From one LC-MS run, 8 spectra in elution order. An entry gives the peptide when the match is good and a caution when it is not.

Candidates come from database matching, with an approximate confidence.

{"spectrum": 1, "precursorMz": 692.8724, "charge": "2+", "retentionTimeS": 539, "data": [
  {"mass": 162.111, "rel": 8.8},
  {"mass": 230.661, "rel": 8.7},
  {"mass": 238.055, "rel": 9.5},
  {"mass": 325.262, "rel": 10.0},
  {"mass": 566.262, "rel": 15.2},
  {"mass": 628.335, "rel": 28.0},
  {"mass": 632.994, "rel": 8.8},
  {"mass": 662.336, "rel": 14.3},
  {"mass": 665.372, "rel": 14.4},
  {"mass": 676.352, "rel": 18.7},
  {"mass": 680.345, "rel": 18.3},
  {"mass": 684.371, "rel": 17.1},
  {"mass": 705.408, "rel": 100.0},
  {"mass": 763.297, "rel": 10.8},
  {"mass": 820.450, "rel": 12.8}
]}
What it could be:
  EKVHADPPPAAPR: 0.60
Identified fragments: 662.34 b6-H2O, 680.35 b6, 705.41 y7

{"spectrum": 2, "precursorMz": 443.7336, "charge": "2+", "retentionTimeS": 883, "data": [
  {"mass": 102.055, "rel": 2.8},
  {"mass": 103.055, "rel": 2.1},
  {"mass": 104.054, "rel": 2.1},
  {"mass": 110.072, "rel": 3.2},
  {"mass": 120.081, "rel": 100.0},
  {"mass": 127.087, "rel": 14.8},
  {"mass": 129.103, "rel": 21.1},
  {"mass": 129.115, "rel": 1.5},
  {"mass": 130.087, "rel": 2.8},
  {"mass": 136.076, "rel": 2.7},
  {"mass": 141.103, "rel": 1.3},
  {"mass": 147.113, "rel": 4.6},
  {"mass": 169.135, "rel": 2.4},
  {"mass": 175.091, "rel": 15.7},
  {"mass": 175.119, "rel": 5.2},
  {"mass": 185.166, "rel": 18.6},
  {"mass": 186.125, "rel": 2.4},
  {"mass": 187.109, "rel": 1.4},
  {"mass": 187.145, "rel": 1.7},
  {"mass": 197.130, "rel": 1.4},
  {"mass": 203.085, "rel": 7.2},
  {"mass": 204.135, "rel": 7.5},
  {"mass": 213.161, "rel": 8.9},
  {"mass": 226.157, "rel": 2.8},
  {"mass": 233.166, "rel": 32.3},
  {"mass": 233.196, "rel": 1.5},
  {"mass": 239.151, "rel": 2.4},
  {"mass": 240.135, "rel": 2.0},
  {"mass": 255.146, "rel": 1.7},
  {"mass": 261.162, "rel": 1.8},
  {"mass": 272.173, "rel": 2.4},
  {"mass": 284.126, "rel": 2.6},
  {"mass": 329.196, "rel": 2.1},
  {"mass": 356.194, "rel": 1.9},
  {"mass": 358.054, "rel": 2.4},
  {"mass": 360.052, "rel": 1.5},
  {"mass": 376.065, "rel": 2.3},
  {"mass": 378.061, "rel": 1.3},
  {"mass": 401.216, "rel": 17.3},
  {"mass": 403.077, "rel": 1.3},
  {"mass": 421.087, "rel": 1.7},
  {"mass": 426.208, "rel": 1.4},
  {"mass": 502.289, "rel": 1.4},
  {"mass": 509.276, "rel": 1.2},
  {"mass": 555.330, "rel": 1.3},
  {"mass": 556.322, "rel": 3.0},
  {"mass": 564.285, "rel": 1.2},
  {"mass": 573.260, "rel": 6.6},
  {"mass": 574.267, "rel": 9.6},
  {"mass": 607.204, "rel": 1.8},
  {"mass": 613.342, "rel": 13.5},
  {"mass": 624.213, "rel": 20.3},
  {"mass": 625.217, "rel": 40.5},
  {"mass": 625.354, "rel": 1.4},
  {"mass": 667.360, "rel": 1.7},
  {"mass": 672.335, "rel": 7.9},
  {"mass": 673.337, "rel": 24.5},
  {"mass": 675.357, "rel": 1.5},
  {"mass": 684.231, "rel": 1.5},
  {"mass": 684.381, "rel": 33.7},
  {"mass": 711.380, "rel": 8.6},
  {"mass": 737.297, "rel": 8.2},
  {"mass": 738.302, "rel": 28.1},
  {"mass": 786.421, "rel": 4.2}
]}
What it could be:
  AMGINAPGR: 0.75
Identified fragments: 104.05 immonium M, 129.12 immonium R, 175.09 a2, 175.12 y1, 203.09 b2, 329.20 y3, 667.36 y7-NH3, 684.38 y7

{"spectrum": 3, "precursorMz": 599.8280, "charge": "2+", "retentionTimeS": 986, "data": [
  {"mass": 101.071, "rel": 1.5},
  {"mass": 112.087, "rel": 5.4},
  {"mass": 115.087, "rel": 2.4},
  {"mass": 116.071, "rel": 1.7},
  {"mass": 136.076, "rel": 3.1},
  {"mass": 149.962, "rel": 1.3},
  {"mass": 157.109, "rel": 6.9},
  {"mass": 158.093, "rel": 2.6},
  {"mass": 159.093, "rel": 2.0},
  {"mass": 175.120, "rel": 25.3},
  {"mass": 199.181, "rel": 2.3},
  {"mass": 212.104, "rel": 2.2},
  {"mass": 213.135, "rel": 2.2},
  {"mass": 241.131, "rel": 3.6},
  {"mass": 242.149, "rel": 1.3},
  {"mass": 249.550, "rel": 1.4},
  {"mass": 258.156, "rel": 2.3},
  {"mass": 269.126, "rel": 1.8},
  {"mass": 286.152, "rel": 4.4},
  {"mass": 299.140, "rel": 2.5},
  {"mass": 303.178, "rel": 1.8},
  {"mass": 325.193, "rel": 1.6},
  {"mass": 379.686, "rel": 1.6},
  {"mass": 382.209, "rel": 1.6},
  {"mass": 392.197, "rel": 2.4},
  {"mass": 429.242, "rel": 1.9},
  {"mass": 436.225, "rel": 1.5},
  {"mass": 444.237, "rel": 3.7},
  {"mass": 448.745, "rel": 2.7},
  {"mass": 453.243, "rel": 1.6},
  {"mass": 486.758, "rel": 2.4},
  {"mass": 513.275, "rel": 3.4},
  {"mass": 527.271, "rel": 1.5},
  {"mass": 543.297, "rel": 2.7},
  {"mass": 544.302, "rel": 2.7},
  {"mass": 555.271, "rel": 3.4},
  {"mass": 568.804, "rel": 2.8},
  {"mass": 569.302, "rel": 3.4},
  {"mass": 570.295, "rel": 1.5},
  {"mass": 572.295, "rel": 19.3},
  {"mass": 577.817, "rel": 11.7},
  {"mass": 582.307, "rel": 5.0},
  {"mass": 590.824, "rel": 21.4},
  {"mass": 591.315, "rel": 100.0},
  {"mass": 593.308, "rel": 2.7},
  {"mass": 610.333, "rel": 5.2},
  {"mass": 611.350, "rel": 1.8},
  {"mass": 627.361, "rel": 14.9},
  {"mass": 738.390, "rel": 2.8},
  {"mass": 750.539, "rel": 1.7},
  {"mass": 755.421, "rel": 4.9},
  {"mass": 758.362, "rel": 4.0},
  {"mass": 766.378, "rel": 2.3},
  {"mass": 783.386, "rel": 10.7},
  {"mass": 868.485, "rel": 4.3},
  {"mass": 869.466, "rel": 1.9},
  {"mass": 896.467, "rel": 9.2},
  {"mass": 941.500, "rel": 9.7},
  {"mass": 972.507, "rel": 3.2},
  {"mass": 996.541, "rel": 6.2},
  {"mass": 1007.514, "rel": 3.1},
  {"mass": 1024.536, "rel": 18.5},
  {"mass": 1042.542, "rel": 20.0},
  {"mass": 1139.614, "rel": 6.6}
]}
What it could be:
  RTWQPNLQR: 0.99
Modified residues: none; Chemical formula: C52H83N19O14; Share of listed intensity explained: 81%; Source protein: Large ribosomal subunit protein bL28 (rpmB, A0A1M6KG55)
Identified fragments: 101.07 immonium Q, 112.09 immonium R-NH3, 157.11 y1-H2O, 158.09 y1-NH3, 159.09 immonium W, 175.12 y1, 212.10 int. PN, 241.13 b2-NH3, 242.15 int. LQ, 258.16 b2, 286.15 y2-NH3, 303.18 y2, 392.20 b6++, 444.24 b3, 448.75 b7++, 453.24 int. QPNL, 513.28 y4-NH3, 544.30 a4, 555.27 b4-NH3, 572.30 b4, 590.82 p-H2O++, 591.32 p-NH3++, 610.33 y5-NH3, 627.36 y5, 738.39 y6-NH3, 755.42 y6, 766.38 b6-NH3, 783.39 b6, 868.49 a7, 896.47 b7, 941.50 y7, 996.54 a8, 1007.51 b8-NH3, 1024.54 b8, 1042.54 y8

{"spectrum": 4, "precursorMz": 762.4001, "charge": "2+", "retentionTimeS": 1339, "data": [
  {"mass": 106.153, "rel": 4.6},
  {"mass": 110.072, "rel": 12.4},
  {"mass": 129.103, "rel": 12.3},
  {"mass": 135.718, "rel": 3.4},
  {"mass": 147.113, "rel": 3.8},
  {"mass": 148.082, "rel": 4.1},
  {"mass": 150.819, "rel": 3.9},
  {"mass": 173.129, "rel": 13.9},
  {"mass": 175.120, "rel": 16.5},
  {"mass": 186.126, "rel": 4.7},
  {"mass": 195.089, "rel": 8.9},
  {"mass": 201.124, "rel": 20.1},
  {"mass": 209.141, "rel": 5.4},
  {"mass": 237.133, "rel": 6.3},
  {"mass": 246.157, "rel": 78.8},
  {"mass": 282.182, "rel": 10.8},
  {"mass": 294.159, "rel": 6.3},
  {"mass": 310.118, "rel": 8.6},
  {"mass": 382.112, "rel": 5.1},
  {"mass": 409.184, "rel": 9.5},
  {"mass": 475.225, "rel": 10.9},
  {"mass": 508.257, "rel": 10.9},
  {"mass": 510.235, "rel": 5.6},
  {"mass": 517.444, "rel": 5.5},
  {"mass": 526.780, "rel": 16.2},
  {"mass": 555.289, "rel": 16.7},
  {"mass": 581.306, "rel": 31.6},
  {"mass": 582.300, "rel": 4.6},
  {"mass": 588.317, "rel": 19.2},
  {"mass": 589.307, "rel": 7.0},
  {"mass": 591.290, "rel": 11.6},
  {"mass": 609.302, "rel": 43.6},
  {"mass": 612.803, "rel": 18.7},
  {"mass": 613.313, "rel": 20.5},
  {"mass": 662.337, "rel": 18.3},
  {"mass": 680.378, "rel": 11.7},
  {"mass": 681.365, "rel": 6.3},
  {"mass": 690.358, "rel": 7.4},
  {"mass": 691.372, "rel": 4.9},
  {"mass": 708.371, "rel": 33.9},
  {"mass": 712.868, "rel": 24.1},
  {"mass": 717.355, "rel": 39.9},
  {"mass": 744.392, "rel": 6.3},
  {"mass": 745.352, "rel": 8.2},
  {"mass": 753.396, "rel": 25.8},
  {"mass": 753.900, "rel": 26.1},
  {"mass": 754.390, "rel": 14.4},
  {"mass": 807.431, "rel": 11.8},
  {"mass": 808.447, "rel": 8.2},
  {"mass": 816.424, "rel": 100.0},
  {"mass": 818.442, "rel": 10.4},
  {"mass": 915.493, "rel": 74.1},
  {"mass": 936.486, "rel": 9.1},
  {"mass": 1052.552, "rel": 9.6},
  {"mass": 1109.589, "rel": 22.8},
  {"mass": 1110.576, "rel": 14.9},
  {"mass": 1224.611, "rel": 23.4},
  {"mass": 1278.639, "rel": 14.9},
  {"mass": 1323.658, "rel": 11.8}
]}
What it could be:
  VTVDGHVVEINDAR: 0.99
Modified residues: none; Chemical formula: C64H106N20O23; Share of listed intensity explained: 83%; Source protein: NAD(P)-dependent iron-only hydrogenase catalytic subunit (SAMN02745219_02958, A0A1M6KRP4)
Identified fragments: 110.07 immonium H, 173.13 a2, 175.12 y1, 195.09 int. GH, 201.12 b2, 209.14 int. HV-CO, 237.13 int. HV, 246.16 y2, 282.18 b3-H2O, 294.16 int. GHV, 310.12 int. DGH, 409.18 int. VDGH, 475.23 y4, 526.78 y9++, 555.29 y10++, 581.31 a6, 588.32 y5, 591.29 b6-H2O, 609.30 b6, 612.80 y11++, 662.34 y12++, 680.38 a7, 690.36 b7-H2O, 708.37 b7, 712.87 y13++, 717.36 y6, 753.40 p-H2O++, 753.90 p-H2O++ M+1, 807.43 b8, 816.42 y7, 915.49 y8, 936.49 b9, 1052.55 y9, 1109.59 y10, 1224.61 y11, 1278.64 b12, 1323.66 y12

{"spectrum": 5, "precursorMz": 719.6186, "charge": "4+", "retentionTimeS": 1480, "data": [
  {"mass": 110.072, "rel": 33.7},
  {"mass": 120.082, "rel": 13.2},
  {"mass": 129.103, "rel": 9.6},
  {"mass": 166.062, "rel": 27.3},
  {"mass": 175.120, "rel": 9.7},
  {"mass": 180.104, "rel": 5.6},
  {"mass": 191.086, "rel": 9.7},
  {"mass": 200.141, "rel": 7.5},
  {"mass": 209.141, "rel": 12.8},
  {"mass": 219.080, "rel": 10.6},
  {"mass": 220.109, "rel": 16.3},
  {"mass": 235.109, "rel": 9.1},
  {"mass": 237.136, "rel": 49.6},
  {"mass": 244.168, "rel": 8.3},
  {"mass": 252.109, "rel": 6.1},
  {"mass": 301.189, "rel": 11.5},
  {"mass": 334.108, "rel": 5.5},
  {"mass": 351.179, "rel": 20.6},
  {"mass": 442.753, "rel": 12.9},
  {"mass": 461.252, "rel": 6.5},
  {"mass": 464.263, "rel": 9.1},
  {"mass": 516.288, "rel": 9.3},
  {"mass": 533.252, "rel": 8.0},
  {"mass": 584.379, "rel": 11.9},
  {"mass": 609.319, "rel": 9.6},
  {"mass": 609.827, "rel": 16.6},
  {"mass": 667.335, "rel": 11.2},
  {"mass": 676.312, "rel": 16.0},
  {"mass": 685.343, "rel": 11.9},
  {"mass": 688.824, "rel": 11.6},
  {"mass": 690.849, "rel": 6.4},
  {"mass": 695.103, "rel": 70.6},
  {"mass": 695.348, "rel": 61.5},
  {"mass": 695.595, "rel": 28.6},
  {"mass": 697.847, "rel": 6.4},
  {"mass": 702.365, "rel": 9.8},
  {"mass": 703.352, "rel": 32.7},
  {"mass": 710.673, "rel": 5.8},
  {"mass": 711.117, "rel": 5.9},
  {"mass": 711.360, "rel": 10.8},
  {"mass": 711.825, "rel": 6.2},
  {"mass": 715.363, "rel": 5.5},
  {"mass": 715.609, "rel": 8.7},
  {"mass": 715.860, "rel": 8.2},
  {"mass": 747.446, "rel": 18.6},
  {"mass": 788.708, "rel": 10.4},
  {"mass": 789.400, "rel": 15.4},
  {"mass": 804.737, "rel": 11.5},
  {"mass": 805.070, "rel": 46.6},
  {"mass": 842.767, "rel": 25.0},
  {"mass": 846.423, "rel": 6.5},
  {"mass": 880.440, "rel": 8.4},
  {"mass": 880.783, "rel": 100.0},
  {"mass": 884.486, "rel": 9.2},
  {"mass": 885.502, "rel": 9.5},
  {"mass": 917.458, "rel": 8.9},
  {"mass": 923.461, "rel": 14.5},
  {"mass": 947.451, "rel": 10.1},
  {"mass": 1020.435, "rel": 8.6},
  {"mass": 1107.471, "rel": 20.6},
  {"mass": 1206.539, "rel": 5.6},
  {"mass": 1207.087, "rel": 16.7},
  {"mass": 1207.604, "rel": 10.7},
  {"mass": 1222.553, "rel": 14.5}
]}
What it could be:
  VHNLPERPKDIEDDGEFHYAVLGPK: 0.90
Modified residues: none; Chemical formula: C129H195N35O40; Share of listed intensity explained: 27%; Source protein: DUF499 domain-containing protein (GFC01_12375, A0A6N7ISI3)
Identified fragments: 110.07 immonium H, 120.08 immonium F, 129.10 y1-H2O, 209.14 a2, 237.14 b2, 244.17 y2, 301.19 y3, 351.18 b3, 442.75 y8++, 464.26 b4, 516.29 y9++, 584.38 y6, 609.32 y11++, 715.36 p-NH3++++, 715.61 p-NH3++++ M+1, 715.86 p-NH3++++ M+2, 747.45 y7, 804.74 y21+++, 880.44 y23+++, 884.49 y8

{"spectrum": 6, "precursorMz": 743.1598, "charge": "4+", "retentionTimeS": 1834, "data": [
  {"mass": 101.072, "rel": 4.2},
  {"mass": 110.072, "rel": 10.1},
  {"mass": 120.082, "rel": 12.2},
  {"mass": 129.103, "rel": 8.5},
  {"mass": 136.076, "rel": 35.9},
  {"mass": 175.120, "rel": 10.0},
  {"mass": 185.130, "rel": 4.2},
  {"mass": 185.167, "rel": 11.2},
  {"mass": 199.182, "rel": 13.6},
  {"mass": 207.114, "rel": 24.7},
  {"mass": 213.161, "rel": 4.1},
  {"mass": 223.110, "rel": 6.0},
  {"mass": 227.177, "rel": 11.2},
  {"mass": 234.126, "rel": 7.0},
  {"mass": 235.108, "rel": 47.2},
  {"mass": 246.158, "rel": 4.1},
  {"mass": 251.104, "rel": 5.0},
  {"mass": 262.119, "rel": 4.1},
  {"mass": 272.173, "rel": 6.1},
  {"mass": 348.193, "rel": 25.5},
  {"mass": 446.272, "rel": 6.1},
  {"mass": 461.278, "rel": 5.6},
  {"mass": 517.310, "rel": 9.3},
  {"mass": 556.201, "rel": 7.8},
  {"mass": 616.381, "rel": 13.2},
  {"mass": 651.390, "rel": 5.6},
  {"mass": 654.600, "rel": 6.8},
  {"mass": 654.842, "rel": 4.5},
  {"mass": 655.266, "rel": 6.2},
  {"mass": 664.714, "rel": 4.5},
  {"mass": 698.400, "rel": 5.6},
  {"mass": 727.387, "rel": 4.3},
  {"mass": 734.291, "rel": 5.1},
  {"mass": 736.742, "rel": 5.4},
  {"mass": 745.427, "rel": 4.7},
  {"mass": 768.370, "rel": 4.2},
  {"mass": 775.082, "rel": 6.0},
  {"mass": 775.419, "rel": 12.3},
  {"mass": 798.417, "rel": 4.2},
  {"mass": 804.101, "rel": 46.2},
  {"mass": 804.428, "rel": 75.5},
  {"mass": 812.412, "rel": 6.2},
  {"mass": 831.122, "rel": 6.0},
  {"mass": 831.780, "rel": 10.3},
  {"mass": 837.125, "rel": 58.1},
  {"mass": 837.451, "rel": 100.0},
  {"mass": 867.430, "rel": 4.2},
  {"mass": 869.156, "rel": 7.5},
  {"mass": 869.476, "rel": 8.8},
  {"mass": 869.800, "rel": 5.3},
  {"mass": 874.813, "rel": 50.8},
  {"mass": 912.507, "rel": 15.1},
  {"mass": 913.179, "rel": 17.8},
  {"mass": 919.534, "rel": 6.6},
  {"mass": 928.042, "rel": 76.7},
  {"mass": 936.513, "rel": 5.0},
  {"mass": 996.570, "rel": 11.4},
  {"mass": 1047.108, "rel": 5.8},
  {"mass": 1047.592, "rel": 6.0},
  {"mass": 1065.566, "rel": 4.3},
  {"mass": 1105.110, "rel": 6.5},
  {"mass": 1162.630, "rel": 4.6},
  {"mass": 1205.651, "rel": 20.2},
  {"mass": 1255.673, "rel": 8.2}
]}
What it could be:
  YAILVSDDTHPETLLTLGHLNHVVRR: 0.90
Modified residues: none; Chemical formula: C132H213N39O39; Share of listed intensity explained: 65%; Source protein: Adenine deaminase (ade, A0A1M6IH43)
Identified fragments: 110.07 immonium H, 136.08 immonium Y, 175.12 y1, 185.13 int. AI, 185.17 int. LV-CO, 199.18 int. IL-CO, 207.11 a2, 213.16 int. LV, 227.18 int. IL, 235.11 b2, 348.19 b3, 461.28 b4, 651.39 y11++, 664.71 y17+++, 698.40 y18+++, 736.74 y19+++, 775.08 y20+++, 775.42 y20+++ M+1, 804.10 y21+++, 804.43 y21+++ M+1, 837.13 y22+++, 874.81 y23+++, 912.51 y24+++, 919.53 y16-NH3++, 928.04 y16++, 996.57 y17++, 1047.11 y18++, 1205.65 y21++

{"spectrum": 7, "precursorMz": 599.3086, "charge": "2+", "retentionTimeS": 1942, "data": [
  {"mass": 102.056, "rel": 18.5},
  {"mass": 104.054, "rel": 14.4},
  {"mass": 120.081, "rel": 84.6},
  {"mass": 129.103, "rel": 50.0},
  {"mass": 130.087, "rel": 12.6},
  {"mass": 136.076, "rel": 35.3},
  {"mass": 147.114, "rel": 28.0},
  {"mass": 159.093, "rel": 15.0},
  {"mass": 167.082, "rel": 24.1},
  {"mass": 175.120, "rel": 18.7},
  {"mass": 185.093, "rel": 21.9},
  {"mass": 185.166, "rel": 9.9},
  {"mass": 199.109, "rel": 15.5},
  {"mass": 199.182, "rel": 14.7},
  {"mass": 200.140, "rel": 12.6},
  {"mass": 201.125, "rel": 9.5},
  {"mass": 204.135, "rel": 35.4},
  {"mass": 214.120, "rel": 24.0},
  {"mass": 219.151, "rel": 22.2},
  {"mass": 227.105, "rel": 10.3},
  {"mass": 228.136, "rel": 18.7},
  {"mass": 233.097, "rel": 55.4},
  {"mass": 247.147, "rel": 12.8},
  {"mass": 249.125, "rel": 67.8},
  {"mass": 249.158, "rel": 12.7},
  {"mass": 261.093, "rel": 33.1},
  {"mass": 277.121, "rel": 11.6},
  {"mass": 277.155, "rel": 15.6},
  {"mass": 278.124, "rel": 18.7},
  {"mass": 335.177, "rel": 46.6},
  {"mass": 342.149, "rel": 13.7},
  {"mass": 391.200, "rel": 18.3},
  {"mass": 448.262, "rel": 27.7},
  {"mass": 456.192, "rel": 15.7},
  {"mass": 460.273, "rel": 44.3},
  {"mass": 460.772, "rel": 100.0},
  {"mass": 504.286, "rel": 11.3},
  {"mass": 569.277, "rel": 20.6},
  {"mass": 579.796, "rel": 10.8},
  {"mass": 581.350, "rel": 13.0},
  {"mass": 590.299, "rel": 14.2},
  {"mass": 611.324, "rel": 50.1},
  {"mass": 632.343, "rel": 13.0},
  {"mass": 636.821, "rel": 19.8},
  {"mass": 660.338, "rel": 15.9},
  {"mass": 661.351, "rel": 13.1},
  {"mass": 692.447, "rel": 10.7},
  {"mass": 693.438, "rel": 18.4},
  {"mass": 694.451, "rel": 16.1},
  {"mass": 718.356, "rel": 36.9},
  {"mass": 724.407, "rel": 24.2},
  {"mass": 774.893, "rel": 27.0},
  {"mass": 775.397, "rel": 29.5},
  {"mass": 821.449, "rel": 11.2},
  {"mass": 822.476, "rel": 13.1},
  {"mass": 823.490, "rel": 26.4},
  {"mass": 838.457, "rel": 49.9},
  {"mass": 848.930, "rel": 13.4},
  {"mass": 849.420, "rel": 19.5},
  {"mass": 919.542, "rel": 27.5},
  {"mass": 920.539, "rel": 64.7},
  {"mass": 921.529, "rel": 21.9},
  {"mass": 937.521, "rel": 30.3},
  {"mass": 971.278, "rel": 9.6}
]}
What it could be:
  EMVNIYIMGK: 0.99
Modified residues: none; Chemical formula: C53H88N12O15S2; Share of listed intensity explained: 37%; Source protein: 2Fe-2S iron-sulfur cluster binding domain-containing protein (SAMN02745219_03088, A0A1M6L940)
Identified fragments: 102.06 a1, 104.05 immonium M, 129.10 y1-H2O, 130.09 y1-NH3, 136.08 immonium Y, 147.11 y1, 204.14 y2, 233.10 a2, 261.09 b2, 335.18 y3, 342.15 b3-H2O, 391.20 int. NIY, 448.26 y4, 456.19 b4-H2O, 504.29 int. NIYI, 569.28 b5-H2O, 590.30 p-H2O++, 611.32 y5, 724.41 y6, 838.46 y7, 937.52 y8

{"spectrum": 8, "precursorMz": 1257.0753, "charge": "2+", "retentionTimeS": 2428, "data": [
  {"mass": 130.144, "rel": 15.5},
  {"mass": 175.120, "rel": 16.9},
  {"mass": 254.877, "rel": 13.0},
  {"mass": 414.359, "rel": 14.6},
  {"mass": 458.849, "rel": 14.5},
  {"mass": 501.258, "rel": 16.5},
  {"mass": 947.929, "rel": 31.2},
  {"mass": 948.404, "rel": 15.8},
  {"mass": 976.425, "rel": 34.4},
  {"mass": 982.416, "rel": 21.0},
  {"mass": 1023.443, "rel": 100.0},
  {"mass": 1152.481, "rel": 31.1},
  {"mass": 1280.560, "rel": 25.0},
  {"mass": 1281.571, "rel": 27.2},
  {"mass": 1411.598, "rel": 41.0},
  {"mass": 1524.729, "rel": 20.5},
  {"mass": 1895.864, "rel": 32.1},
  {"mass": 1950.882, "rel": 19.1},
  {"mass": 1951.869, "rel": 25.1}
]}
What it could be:
  AFTATAGPGNTLMQEPMSMAEAMR: 0.90
Modified residues: none; Chemical formula: C104H169N29O35S4; Share of listed intensity explained: 55%
Identified fragments: 175.12 y1, 1023.44 y9, 1152.48 y10, 1280.56 y11, 1281.57 y11 M+1, 1411.60 y12, 1950.88 y18, 1951.87 y18 M+1

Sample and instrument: The sample was obtained from Desulfofundulus sp. TPOSR. Conditions of this sample: strain: TPOSR (DSM 110707); genome: GCF_011393055.1; material: cells; treatment: lactate (20 mM) as electron donor; time: mid-exponential phase. The digest was prepared with trypsin. Acquired on Orbitrap Exploris 480 with HCD.